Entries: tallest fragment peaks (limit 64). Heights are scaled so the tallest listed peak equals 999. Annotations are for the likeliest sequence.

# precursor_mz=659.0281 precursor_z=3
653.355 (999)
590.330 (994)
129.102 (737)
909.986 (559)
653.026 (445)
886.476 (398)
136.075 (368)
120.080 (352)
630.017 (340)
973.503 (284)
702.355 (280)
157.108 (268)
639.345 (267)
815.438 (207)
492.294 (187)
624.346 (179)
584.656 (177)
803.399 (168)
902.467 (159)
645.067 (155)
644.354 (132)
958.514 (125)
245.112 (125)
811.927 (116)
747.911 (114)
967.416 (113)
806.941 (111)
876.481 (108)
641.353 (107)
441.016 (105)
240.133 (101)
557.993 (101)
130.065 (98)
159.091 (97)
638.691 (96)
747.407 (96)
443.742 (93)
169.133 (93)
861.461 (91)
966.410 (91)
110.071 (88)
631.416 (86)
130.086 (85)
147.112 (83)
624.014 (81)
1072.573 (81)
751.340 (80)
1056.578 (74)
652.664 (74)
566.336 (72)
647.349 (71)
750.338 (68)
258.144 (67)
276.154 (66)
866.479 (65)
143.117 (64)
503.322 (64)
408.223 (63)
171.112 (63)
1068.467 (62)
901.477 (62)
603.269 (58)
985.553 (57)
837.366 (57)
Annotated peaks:
- y14 2+, 747.41
- y15 2+ +E, 811.93
- y16 2+ +V, 861.46
- y17 2+ +P, 909.99
- b6, 702.36
- b7 +L, 815.44
- b7 2+, 408.22
- b8 +A, 886.48
- b8 2+, 443.74
- b9 +V, 985.55
- b10 +A, 1056.58
- y7-NH3, 803.40
- y8-H2O, 901.48
- y8-NH3, 902.47
- y9-NH3, 973.50
- y10-NH3, 1072.57
- b16-NH3 2+, 876.48
- parent-H2O 3+, 653.03
- parent-NH3 3+, 653.36
- int. AV-CO, 143.12
- int. AV, 171.11
- Imm-Y, 136.08
- y14 2+ iso1, 747.91
Sequence: RPVEGYLAVAVVRRSDTS, secure
Modified residues: none; Monoisotopic mass: 1974.0647 Da; Precursor error: -1.1 ppm; Bond coverage: 9 of 17; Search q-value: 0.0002; Protein match: Lactotransferrin (LTF, P02788); Position in protein: 449-466; Taxon: Homo sapiens; Residues the ladder does not order: G5-Y6, V11-S18
Probable second peptide in the scan: MREWFSETFQKVKEK (3+), giving y1 147.11, y2 276.15, b4 603.27, y5 631.42, b5 750.34, b6 837.37, b7 966.41

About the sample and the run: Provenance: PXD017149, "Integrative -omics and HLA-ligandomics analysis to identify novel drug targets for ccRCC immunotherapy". The analysed material came from Homo sapiens. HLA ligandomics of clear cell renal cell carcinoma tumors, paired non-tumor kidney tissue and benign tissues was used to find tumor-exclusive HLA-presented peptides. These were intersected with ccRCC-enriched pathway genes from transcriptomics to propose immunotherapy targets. Conditions of this sample: material: tumor tissue; clinical group: clear cell renal cell carcinoma; extract: HLA class II peptides (Tü39 and L243 immunoprecipitation). The peptides were not produced by a protease digestion step. For these measurements the instrument was LTQ Orbitrap and fragmentation was done by HCD.